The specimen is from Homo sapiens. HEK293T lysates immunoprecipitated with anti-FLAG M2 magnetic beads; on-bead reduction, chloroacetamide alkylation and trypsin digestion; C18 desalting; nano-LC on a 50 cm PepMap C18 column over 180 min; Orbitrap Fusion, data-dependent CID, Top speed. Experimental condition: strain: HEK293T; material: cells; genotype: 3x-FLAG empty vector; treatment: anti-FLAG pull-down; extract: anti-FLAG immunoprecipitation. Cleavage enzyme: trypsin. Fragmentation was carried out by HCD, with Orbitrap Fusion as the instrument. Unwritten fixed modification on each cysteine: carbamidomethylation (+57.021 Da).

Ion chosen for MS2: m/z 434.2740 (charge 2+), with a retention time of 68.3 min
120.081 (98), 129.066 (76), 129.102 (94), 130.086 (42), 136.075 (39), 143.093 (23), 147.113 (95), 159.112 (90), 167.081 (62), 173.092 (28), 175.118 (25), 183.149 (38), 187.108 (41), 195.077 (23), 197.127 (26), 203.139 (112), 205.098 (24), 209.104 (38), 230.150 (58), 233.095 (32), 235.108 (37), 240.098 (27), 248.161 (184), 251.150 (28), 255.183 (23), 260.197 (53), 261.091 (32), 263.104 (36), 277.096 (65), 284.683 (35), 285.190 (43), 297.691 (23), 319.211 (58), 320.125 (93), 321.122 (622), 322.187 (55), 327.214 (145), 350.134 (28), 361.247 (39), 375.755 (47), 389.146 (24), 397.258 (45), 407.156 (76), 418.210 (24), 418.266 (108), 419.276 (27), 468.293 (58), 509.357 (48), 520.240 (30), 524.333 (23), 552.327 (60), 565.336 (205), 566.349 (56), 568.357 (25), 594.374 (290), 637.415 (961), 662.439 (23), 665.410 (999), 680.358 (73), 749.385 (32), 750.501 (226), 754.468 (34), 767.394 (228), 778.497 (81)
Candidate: LGRPIGALA, probable
Modified residues: none
Formula: C39H70N12O10
Calculated monoisotopic mass: 866.5338 Da
Precursor mass error: -0.4 ppm
Matched intensity: 44%
Taxon: Homo sapiens
Specificity: one end was not made by the enzyme
Order taken from the database: G2-R3, P4-G6
Peak identities:
mz,ion
203.139,y2+
297.691,b6++
327.214,b3+
594.374,b6+
637.415,a7+
665.410,b7+
750.501,a8+
754.468,y8+
778.497,b8+